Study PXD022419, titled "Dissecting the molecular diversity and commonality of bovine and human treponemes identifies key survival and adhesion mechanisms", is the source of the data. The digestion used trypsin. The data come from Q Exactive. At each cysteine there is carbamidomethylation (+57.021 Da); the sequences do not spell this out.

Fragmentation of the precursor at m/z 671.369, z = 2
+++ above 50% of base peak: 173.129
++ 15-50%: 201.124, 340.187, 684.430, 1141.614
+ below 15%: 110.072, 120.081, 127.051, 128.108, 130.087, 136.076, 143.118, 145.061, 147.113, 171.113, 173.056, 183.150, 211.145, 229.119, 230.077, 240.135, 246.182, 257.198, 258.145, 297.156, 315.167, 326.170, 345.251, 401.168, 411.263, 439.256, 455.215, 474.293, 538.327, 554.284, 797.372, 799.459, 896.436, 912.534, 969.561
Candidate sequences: {"SLGN[+0.9840]GIDPLEVVK": "99%"}
PTMs: deamidation on N4
Chemical formula: C59H100N14O21
Intensity explained: 83%
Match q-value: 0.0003
Protein: Valine--tRNA ligase (valS, A0A0B7H1N8)
Protein positions: 542-554
Precursor neutral mass: 1340.723 Da
Matched peaks: a2 173.129, y6 684.430, b2 201.124, internal PLE 340.187, y11 1141.614, y7 799.459, internal IDPL 439.256, y1 147.113, internal DPLE 455.215, y9 969.561, internal PL 211.145, y3 345.251, y1-NH3 130.087, y4 474.293, internal PLEVV 538.327, internal PL-CO 183.150, y2 246.182, b3 258.145, internal GN[+0.9840] 173.056, internal GN[+0.9840]G 230.077, internal IDP 326.170, internal GN[+0.9840]-CO 145.061, internal ID 229.119, internal N[+0.9840]GID 401.168, y8 912.534, internal LG-CO 143.118, b3-H2O 240.135, internal LG 171.113